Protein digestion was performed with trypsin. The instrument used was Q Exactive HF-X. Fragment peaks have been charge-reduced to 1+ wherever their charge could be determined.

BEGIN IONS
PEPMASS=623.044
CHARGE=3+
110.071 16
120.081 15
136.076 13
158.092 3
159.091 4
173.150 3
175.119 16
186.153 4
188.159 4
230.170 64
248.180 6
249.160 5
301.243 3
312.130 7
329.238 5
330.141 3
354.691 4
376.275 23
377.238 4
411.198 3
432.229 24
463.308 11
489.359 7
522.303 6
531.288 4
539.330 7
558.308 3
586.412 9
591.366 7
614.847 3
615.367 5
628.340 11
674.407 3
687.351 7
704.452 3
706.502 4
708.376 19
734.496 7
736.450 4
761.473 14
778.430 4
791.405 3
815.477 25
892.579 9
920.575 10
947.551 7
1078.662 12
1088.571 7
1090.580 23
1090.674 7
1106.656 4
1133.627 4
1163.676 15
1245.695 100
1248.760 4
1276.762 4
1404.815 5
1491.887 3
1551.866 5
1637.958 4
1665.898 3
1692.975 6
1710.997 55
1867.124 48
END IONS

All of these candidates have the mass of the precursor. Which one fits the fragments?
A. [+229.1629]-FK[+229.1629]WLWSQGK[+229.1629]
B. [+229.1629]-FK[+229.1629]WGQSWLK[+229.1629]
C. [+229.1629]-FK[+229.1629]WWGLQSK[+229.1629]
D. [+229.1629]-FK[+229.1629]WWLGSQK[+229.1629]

Option C, [+229.1629]-FK[+229.1629]WWGLQSK[+229.1629]. Matches (b and y ions) = 6 for A, 7 for B, 14 for C and 10 for D.

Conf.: 99%
Assigned peaks: immonium F at 120.08, immonium W at 159.09, cleaved tag at 230.17, y1 at 376.28, b1 at 377.24, y2 at 463.31, y7-H2O^2+ at 558.31, y3 at 591.37, y4 at 704.45, a2 at 706.50, b2 at 734.50, y5 at 761.47, a3 at 892.58, b3 at 920.58, y6 at 947.55, a4 at 1078.66, b4 at 1106.66, y7 at 1133.63, b5 at 1163.68, a6 at 1248.76, b6 at 1276.76, b7 at 1404.82, parent at 1867.12